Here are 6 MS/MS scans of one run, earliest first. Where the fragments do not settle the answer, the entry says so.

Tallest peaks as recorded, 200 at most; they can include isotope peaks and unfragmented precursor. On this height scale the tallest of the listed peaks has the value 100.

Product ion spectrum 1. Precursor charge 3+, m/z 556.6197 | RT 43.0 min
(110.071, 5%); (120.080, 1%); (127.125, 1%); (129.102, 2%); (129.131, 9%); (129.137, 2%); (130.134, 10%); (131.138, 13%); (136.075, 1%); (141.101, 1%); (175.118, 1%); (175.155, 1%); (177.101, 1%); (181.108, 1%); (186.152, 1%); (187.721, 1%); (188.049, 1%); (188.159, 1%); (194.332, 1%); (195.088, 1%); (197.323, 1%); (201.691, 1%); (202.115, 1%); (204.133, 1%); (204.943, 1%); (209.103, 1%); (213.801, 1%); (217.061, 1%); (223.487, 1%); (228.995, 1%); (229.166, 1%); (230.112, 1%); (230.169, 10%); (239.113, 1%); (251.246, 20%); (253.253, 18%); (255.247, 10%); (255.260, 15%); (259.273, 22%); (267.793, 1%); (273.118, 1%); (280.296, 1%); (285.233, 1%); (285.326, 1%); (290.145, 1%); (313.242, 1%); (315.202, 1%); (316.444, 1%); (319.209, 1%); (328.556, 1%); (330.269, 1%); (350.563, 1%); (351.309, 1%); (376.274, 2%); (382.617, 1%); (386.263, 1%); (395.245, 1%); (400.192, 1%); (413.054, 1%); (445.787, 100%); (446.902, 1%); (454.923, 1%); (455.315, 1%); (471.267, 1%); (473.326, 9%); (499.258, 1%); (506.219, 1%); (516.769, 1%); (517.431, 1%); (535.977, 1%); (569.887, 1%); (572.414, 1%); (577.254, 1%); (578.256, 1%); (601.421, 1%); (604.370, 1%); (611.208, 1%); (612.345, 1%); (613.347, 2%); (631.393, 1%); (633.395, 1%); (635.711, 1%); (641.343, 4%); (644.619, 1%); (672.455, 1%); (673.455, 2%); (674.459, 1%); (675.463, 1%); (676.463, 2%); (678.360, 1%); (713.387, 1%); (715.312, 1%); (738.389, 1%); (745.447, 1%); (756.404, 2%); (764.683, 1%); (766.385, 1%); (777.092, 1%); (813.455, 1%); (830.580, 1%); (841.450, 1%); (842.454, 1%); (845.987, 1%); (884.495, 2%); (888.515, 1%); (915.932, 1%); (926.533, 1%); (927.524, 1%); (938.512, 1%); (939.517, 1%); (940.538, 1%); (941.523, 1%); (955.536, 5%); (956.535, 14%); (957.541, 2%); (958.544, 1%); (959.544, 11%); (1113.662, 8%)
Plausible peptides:
1. RNEVLTQIHASEDR: uncertain
Marked peaks: 175.12 -> y1; 290.15 -> y2; 506.22 -> y4; 577.25 -> y5; 400.19 -> b3; 499.26 -> b4; 612.35 -> b5; 713.39 -> b6; 841.45 -> b7; 273.12 -> y2-17; 471.27 -> a4; 813.46 -> a7; 110.07 -> immonium H; 127.13 -> reporter ion; 129.13 -> reporter ion; 129.14 -> reporter ion; 130.13 -> reporter ion; 131.14 -> reporter ion; 578.26 -> y5 isotope; 842.45 -> b7 isotope

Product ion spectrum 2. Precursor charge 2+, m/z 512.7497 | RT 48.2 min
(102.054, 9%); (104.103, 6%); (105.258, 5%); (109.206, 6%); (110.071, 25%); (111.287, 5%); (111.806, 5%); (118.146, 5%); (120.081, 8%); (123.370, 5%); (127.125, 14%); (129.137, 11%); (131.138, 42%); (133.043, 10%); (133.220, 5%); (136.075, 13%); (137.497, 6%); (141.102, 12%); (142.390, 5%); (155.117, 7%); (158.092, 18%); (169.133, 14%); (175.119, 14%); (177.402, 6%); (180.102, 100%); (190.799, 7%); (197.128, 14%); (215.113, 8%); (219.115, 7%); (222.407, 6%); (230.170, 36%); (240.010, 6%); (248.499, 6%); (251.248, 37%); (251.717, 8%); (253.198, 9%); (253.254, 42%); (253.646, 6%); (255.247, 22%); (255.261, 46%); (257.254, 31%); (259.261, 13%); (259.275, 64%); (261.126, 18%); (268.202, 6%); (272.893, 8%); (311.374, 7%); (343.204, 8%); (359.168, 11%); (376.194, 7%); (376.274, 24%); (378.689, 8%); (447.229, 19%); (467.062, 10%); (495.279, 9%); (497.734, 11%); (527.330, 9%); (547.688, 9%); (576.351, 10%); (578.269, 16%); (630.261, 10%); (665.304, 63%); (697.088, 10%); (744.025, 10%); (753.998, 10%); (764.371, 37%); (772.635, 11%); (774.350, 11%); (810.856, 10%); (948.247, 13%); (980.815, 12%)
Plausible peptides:
1. LM(ox)VSMASGGR: secure
Molecular formula: C40H73N13O14S2
Monoisotopic mass: 1023.4841 Da
Marked peaks: 175.12 -> y1; 376.19 -> y4; 665.30 -> y7; 764.37 -> y8; 261.13 -> b2; 447.23 -> b4; 578.27 -> b5; 158.09 -> y1-17; 215.11 -> y2-17; 359.17 -> y4-17; 197.13 -> b2-64; 127.13 -> reporter ion; 129.14 -> reporter ion; 131.14 -> reporter ion

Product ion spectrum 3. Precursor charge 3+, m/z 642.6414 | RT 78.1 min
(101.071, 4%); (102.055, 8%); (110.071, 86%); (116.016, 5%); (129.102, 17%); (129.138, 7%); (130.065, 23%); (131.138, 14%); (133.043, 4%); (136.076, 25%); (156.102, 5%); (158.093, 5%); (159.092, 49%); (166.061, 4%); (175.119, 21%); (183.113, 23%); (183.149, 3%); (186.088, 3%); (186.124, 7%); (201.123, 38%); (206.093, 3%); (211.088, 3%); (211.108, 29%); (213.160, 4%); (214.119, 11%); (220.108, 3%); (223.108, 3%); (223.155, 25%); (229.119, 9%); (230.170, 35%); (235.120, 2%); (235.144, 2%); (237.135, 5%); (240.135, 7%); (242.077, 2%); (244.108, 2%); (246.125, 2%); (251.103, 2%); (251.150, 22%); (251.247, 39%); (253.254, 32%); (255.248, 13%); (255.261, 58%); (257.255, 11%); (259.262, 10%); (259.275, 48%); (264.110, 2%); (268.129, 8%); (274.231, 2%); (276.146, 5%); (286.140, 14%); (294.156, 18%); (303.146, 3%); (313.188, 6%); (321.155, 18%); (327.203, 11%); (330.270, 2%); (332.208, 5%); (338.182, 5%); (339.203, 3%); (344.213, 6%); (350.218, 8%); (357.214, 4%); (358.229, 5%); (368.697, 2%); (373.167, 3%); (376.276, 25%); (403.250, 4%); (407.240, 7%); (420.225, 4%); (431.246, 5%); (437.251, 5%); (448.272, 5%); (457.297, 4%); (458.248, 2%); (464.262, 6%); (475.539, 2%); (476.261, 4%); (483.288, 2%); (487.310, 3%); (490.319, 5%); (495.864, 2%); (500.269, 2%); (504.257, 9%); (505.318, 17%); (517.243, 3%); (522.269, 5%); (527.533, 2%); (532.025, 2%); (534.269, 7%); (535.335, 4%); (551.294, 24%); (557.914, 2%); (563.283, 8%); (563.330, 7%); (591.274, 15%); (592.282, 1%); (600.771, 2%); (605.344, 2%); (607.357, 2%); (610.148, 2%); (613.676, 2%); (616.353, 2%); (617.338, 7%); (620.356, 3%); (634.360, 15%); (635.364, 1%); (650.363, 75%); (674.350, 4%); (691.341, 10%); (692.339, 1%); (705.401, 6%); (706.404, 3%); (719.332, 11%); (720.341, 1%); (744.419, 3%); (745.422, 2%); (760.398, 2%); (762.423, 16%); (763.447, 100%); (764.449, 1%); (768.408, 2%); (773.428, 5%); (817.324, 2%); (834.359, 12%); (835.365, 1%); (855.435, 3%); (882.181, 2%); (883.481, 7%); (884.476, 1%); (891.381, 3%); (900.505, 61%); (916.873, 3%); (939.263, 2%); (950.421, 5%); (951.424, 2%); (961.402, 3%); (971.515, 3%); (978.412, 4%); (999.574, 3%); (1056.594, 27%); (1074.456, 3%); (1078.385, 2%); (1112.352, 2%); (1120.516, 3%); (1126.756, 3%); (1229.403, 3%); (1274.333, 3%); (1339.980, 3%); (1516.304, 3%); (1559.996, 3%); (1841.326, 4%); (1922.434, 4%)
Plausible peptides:
1. (tmt)-NSC(cam)QN(deam)GSWGAEEK(tmt): secure
Molecular formula: C74[13C]8H126N20[15N]2O29S
Monoisotopic mass: 1924.8991 Da
Marked peaks: 376.28 -> y1; 505.32 -> y2; 634.36 -> y3; 705.40 -> y4; 762.42 -> y5; 344.21 -> b1; 431.25 -> b2; 591.27 -> b3; 719.33 -> b4; 834.36 -> b5; 891.38 -> b6; 978.41 -> b7; 487.31 -> y2-18; 616.35 -> y3-18; 617.34 -> y3-17; 817.32 -> b5-17; 403.25 -> a2; 563.28 -> a3; 691.34 -> a4; 950.42 -> a7; 101.07 -> immonium Q; 102.06 -> immonium E; 133.04 -> immonium C(cam); 159.09 -> immonium W; 230.17 -> whole tag; 129.14 -> reporter ion; 131.14 -> reporter ion; 592.28 -> b3 isotope; 635.36 -> y3 isotope; 692.34 -> a4 isotope; 706.40 -> y4 isotope; 720.34 -> b4 isotope; 835.37 -> b5 isotope; 951.42 -> a7 isotope

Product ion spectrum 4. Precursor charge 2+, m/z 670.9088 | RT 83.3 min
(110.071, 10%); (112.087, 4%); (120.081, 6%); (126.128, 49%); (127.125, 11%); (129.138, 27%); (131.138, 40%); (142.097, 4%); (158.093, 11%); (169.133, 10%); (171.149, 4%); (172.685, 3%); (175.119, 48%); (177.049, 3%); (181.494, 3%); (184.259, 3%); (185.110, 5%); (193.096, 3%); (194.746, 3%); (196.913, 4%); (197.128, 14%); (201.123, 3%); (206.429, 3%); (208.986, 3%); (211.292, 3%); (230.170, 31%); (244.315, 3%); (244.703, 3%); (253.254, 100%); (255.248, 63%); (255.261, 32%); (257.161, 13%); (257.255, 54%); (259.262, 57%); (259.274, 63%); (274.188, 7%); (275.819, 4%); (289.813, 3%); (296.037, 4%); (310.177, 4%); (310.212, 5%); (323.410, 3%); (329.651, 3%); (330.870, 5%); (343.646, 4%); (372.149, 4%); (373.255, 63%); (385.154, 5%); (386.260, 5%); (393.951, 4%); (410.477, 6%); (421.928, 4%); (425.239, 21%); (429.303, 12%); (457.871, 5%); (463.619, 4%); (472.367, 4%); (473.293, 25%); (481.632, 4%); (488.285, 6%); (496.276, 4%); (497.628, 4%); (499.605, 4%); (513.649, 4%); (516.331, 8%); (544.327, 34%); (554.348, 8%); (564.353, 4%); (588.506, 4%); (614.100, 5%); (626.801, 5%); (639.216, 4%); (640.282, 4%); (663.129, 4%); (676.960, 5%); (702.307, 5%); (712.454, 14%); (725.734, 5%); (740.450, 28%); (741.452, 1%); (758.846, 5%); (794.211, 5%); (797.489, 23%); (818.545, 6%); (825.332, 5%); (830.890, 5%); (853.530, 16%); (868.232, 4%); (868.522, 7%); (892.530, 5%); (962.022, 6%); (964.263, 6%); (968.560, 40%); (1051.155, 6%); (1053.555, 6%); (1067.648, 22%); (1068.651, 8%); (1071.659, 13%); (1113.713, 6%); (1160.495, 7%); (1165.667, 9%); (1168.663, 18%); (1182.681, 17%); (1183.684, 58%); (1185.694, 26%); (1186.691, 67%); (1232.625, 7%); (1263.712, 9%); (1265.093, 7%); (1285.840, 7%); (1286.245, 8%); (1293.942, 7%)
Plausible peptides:
1. DK(tmt)APVIDVVR: secure
Molecular formula: C57[13C]4H106N15[15N]O17
Monoisotopic mass: 1339.8026 Da
Marked peaks: 175.12 -> y1; 274.19 -> y2; 373.26 -> y3; 488.29 -> y4; 797.49 -> y7; 868.52 -> y8; 473.29 -> b2; 544.33 -> b3; 740.45 -> b5; 853.53 -> b6; 968.56 -> b7; 158.09 -> y1-17; 257.16 -> y2-17; 516.33 -> a3; 712.45 -> a5; 310.21 -> PVI internal; 425.24 -> PVID internal; 112.09 -> immonium R-17; 230.17 -> whole tag; 126.13 -> reporter ion; 127.13 -> reporter ion; 129.14 -> reporter ion; 131.14 -> reporter ion; 741.45 -> b5 isotope

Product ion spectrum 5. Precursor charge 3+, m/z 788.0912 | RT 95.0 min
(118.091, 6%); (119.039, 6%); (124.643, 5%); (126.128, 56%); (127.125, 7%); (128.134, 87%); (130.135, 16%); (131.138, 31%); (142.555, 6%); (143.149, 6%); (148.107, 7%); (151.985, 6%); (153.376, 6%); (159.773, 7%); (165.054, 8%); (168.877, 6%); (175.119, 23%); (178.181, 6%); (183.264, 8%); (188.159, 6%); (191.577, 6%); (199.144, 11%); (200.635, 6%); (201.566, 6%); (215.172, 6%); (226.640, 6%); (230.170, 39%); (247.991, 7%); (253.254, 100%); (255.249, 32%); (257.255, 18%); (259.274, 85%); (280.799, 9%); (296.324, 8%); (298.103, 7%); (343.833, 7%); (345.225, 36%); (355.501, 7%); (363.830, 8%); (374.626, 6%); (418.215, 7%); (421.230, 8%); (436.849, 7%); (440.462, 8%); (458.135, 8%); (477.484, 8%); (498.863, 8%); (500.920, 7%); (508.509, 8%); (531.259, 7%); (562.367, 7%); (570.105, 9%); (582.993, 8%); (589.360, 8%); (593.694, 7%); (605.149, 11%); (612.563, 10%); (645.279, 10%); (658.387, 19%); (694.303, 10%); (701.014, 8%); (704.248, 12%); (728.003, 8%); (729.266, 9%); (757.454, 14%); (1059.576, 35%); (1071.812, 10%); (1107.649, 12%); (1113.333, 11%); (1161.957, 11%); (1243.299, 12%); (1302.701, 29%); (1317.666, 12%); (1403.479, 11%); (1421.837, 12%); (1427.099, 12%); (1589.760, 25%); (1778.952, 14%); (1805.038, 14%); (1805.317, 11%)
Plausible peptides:
1. (tmt)-AK(tmt)N(deam)GDDGSVSNTVVVDVAR: favoured
Marked peaks: 175.12 -> y1; 345.23 -> y3; 658.39 -> y6; 757.45 -> y7; 1059.58 -> y10; 1302.70 -> y13; 1589.76 -> y16; 230.17 -> whole tag; 126.13 -> reporter ion; 127.13 -> reporter ion; 128.13 -> reporter ion; 130.14 -> reporter ion; 131.14 -> reporter ion

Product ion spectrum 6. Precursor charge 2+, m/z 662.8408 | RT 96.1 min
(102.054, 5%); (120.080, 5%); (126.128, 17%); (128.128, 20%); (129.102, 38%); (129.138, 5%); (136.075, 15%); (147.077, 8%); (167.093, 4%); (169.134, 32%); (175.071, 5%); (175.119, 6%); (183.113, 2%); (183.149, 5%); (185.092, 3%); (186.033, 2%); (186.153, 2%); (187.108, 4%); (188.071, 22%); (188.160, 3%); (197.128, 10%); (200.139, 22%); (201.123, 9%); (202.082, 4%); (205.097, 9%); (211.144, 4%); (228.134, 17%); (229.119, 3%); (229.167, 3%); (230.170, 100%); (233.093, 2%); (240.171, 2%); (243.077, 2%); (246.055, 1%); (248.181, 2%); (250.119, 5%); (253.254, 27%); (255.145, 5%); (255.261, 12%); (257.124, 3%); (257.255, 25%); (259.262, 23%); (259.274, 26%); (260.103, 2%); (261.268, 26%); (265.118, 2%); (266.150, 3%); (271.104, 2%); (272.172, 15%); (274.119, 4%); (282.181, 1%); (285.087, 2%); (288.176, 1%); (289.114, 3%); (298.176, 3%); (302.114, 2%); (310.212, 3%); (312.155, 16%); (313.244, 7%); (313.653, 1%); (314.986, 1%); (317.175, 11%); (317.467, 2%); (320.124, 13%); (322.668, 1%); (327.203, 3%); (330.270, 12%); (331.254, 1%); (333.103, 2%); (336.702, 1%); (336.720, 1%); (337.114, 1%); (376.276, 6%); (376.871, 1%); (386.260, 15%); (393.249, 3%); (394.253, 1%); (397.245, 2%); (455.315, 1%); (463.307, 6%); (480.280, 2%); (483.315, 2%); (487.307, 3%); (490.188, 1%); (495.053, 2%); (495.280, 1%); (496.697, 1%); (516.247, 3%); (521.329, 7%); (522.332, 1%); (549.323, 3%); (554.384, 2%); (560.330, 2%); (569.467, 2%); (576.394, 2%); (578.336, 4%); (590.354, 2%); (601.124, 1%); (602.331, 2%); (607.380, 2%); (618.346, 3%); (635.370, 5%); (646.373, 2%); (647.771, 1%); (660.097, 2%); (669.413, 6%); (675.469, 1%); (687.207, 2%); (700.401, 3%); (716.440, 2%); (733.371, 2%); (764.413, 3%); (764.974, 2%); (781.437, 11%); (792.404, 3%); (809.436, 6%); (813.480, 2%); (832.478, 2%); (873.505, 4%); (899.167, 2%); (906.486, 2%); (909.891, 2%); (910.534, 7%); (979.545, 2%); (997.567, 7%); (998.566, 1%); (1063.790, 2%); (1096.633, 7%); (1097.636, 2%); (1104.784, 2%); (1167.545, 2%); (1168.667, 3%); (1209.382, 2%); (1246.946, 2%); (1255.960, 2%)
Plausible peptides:
1. SSNYK(tmt)PVDW: probable
Molecular formula: C58[13C]4H90N13[15N]O18
Monoisotopic mass: 1323.6662 Da
Protein's organism: Mytilus galloprovincialis
Marked peaks: 205.10 -> y1; 320.12 -> y2; 516.25 -> y4; 873.51 -> y5; 175.07 -> b2; 289.11 -> b3; 809.44 -> b5; 906.49 -> b6; 302.11 -> y2-18; 271.10 -> b3-18; 792.40 -> b5-17; 147.08 -> a2; 781.44 -> a5; 136.08 -> immonium Y; 230.17 -> whole tag; 126.13 -> reporter ion; 128.13 -> reporter ion; 129.14 -> reporter ion

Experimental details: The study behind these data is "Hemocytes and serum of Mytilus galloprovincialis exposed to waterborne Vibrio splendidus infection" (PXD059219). The origin of the sample is Mytilus galloprovincialis. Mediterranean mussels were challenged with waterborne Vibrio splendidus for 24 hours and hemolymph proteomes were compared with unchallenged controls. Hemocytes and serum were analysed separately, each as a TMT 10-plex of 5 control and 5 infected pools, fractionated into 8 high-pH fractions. The sample: run type: fraction series; material: hemocytes; tmt mix: 5 control and 5 Vibrio splendidus infected pools; fraction: high pH fraction 3. Digest: trypsin. Acquisition was done on LTQ Orbitrap Elite.